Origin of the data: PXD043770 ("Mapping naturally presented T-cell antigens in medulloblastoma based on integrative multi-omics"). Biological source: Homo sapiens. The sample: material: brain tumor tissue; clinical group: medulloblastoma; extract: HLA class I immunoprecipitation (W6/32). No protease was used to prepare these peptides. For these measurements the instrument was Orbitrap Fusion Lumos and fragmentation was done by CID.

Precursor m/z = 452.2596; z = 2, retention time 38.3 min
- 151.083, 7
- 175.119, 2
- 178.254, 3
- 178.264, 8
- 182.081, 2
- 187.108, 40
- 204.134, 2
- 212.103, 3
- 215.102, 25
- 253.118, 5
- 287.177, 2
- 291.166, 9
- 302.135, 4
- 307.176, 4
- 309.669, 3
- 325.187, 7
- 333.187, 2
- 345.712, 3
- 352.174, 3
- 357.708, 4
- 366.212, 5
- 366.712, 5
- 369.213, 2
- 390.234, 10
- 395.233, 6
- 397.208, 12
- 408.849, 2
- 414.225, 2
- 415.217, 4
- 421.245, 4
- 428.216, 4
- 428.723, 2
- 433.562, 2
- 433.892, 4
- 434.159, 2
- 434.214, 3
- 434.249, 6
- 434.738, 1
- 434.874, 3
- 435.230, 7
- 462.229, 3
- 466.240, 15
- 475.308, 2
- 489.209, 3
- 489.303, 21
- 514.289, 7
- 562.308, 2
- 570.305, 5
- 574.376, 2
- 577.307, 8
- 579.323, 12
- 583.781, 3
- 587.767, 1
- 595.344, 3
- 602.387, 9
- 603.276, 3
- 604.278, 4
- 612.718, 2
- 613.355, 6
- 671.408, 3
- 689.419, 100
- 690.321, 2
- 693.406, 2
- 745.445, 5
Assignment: DVSIVVSGK
Est. probability: 99%
Modifications: none | Theoretical neutral mass: 902.5073 Da | Share of listed intensity explained: 57% | Bond coverage: 6 of 8 | Neutral mass: 902.505 Da | Order not fixed by the main ion series: D1-V2, G8-K9
Ion assignments: {"187.108": "a2", "204.134": "y2", "215.102": "b2", "291.166": "y3", "302.135": "b3", "390.234": "y4", "397.208": "b4-H2O", "415.217": "b4", "489.303": "y5", "514.289": "b5", "595.344": "b6-H2O", "602.387": "y6", "613.355": "b6", "671.408": "y7-H2O", "689.419": "y7"}